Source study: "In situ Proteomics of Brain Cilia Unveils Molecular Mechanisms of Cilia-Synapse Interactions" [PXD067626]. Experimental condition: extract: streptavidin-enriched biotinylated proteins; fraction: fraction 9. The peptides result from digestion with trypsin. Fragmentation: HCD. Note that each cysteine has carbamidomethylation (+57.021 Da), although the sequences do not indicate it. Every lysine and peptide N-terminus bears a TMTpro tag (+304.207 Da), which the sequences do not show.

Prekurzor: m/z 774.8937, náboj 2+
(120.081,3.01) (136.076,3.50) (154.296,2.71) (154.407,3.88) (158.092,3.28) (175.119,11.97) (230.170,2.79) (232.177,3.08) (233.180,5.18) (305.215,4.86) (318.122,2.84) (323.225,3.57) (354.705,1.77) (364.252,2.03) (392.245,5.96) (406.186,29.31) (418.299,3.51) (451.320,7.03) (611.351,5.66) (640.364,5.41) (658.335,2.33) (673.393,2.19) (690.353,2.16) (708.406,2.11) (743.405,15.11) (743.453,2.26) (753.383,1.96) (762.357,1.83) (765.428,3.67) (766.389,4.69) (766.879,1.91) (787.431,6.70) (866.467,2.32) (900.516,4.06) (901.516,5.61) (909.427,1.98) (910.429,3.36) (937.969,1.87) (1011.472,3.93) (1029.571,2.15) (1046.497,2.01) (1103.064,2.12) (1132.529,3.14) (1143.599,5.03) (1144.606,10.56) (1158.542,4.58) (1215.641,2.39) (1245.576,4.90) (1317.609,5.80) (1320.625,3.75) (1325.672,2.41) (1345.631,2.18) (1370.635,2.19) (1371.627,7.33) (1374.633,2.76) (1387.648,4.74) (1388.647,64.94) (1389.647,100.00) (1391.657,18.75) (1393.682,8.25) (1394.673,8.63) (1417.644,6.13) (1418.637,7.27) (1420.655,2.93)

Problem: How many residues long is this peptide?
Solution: Number of residues: 10.

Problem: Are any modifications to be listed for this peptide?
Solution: None to report.

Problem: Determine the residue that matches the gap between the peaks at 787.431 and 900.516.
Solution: The match is leucine or isoleucine (L/I): gap 113.085, residue mass 113.084.

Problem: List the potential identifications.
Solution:
1. SFTFLQDACR (0.99)

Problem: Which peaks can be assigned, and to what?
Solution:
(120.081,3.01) [immonium F] (136.076,3.50) [unknown] (154.296,2.71) [unknown] (154.407,3.88) [unknown] (158.092,3.28) [y1-NH3] (175.119,11.97) [y1] (230.170,2.79) [unknown] (232.177,3.08) [unknown] (233.180,5.18) [unknown] (305.215,4.86) [intact tag] (318.122,2.84) [y2-NH3] (323.225,3.57) [unknown] (354.705,1.77) [unknown] (364.252,2.03) [a1] (392.245,5.96) [b1] (406.186,29.31) [y3] (418.299,3.51) [unknown] (451.320,7.03) [unknown] (611.351,5.66) [unknown] (640.364,5.41) [b3] (658.335,2.33) [unknown] (673.393,2.19) [unknown] (690.353,2.16) [unknown] (708.406,2.11) [unknown] (743.405,15.11) [unknown] (743.453,2.26) [unknown] (753.383,1.96) [unknown] (762.357,1.83) [y6] (765.428,3.67) [unknown] (766.389,4.69) [unknown] (766.879,1.91) [unknown] (787.431,6.70) [b4] (866.467,2.32) [unknown] (900.516,4.06) [b5] (901.516,5.61) [unknown] (909.427,1.98) [y7] (910.429,3.36) [unknown] (937.969,1.87) [unknown] (1011.472,3.93) [unknown] (1029.571,2.15) [unknown] (1046.497,2.01) [unknown] (1103.064,2.12) [unknown] (1132.529,3.14) [unknown] (1143.599,5.03) [b7] (1144.606,10.56) [unknown] (1158.542,4.58) [unknown] (1215.641,2.39) [unknown] (1245.576,4.90) [unknown] (1317.609,5.80) [unknown] (1320.625,3.75) [unknown] (1325.672,2.41) [unknown] (1345.631,2.18) [unknown] (1370.635,2.19) [unknown] (1371.627,7.33) [unknown] (1374.633,2.76) [unknown] (1387.648,4.74) [unknown] (1388.647,64.94) [unknown] (1389.647,100.00) [unknown] (1391.657,18.75) [unknown] (1393.682,8.25) [unknown] (1394.673,8.63) [unknown] (1417.644,6.13) [unknown] (1418.637,7.27) [unknown] (1420.655,2.93) [unknown]

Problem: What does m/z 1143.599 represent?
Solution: The ion at m/z 1143.599 is b7, corresponding to the first 7 residues (SFTFLQD), charge 1+.

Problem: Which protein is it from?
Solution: Cullin-9 (Cul9, Q80TT8), residues 2332 to 2341.